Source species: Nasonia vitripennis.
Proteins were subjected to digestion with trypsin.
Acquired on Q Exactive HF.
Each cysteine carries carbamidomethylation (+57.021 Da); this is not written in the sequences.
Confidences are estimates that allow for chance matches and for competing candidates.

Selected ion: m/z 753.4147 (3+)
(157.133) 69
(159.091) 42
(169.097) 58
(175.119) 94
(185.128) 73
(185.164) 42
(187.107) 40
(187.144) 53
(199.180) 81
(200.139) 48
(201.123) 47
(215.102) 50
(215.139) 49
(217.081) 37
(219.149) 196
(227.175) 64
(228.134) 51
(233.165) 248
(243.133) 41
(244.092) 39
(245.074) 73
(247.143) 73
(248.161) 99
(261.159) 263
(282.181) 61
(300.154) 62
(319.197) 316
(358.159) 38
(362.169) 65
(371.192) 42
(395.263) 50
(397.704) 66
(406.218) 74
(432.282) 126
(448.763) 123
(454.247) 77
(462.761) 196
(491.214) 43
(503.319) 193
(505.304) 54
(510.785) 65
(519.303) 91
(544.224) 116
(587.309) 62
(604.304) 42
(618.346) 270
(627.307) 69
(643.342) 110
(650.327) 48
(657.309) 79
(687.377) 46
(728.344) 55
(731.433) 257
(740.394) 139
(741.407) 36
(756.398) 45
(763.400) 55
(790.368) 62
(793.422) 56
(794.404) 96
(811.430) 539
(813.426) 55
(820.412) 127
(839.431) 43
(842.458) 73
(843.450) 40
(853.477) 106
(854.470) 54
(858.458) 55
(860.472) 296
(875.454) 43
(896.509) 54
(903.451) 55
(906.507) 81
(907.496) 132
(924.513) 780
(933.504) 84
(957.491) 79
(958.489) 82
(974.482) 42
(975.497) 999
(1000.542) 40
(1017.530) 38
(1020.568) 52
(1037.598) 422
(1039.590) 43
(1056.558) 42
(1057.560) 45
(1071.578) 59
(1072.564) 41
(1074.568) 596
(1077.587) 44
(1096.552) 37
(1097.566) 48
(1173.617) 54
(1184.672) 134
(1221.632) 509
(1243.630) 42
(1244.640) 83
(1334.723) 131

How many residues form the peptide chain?
A total of 21 residues.

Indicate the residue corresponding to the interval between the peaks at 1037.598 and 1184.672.
It works out to 147.074, which fits phenylalanine (F) (residue mass 147.068).

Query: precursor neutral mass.
2257.222 Da, obtained as 3 × (m/z − 1.00728).

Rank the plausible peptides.
LAKENSPAIIFVDEIDAIATK (firm, 99%)

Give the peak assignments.
248.161 y2 | 319.197 y3 | 432.282 y4 | 503.319 y5 | 618.346 y6 | 731.433 y7 | 860.472 y8 | 975.497 y9 | 1074.568 y10 | 1221.632 y11 | 1334.723 y12 | 185.128 b2 | 643.342 b6 | 740.394 b7 | 811.430 b8 | 406.218 b8^2+ | 924.513 b9 | 462.761 b9^2+ | 1037.598 b10 | 519.303 b10^2+ | 1184.672 b11 | 1056.558 b20^2+ | 842.458 y8-18 | 843.450 y8-17 | 957.491 y9-18 | 793.422 b8-18 | 794.404 b8-17 | 397.704 b8-17^2+ | 906.507 b9-18 | 907.496 b9-17 | 454.247 b9-17^2+ | 1020.568 b10-17 | 510.785 b10-17^2+ | 157.133 a2 | 169.097 internal PA | 187.107 internal VD-28 | 199.180 internal II-28 | 200.139 internal AK | 215.102 internal VD | 215.139 internal EI-28 | 217.081 internal DE-28 | 219.149 internal FV-28 | 227.175 internal II | 233.165 internal IF-28 | 243.133 internal EI | 244.092 internal EN | 245.074 internal DE | 247.143 internal FV | 261.159 internal IF | 282.181 internal PAI | 300.154 internal IDA | 358.159 internal DEI | 362.169 internal FVD | 371.192 internal DAIA | 395.263 internal PAII | 491.214 internal FVDE | 958.489 y9-18 13C

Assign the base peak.
Identity of m/z 975.497: y9 - the last 9 residues (DEIDAIATK), charge 1+.

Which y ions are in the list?
y2, y3, y4, y5, y6, y7, y8, y9, y10, y11 and y12.

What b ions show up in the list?
b2, b6, b7, b8, b9, b10, b11 and b20.